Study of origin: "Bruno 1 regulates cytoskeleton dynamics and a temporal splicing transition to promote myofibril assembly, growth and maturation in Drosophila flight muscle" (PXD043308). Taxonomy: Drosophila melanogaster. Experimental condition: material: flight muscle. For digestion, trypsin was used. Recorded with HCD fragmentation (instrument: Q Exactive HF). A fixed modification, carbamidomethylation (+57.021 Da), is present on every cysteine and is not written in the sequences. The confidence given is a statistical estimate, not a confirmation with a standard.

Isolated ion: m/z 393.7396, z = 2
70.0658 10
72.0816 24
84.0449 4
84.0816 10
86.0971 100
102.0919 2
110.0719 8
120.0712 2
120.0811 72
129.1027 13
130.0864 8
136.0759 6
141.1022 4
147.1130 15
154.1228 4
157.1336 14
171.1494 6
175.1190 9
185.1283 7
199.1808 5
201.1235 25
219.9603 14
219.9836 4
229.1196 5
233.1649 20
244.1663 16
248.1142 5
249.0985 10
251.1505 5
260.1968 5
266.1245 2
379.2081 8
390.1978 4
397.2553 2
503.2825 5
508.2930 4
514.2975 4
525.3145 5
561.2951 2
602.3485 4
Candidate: LAVLNEK - 80%; else LADNILK - 15%
Neutral mass: 785.465 Da
Labelled peaks (top candidate): imm(L/I) at 86.0971 | imm(V) at 72.0816 | y1 at 147.1130 | a2 at 157.1336 | y1-H2O at 129.1027 | imm(K-NH3) at 84.0816 | y1-NH3 at 130.0864 | b2 at 185.1283 | y4 at 503.2825 | y5 at 602.3485 | imm(E-H2O) at 84.0449 | y3 at 390.1978